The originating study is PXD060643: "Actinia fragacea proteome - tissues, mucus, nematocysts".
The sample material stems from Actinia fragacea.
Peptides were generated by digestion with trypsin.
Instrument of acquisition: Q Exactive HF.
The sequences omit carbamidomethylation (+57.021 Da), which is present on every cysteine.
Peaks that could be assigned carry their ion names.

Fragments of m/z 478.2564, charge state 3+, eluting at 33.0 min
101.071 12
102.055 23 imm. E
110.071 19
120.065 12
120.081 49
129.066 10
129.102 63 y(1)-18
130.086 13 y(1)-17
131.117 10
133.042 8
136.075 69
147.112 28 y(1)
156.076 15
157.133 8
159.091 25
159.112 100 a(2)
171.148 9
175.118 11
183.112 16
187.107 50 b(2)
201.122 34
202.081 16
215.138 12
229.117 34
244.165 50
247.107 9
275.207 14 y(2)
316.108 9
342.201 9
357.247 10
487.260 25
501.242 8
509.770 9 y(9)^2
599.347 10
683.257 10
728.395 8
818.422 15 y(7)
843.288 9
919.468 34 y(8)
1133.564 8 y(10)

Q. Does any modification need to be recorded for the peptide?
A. No, none.

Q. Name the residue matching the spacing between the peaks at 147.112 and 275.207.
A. Observed difference: 128.095. Matching residue: lysine (K). Residue mass: 128.095.

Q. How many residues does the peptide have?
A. The peptide is 13 residues long.

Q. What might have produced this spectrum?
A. SVLDVTDDEAIKK
Match confidence: 99%

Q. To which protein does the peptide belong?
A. Dehydrogenase/reductase SDR family member 6 (LOC116290964, A0A6P8HG57, Actinia tenebrosa), residues 62 to 74.

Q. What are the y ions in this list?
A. y1, y2, y7, y8, y9 and y10.

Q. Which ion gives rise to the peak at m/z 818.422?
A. The peak at m/z 818.422 is y(7): the last 7 residues (DDEAIKK), charge 1+.

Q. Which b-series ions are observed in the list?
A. b2.